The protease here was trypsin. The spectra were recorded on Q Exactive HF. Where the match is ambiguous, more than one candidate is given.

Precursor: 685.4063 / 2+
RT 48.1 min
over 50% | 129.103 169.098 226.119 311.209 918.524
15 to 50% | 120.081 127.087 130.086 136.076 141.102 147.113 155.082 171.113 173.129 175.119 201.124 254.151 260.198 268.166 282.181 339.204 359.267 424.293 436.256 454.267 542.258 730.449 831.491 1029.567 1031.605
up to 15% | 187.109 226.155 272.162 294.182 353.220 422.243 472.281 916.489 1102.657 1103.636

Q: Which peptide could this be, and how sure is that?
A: {"IGPAISTGNTVVLK": "99%"}

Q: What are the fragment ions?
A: y1-H2O (129.103) | y1-NH3 (130.086) | y1 (147.113) | b2 (171.113) | internal GPA (226.119) | internal AIS-H2O (254.151) | y2 (260.198) | b3 (268.166) | internal AIS (272.162) | internal PAI (282.181) | a4 (311.209) | b4 (339.204) | y3 (359.267) | y7 (730.449) | y8 (831.491) | y9 (918.524) | y10 (1031.605) | y11 (1102.657)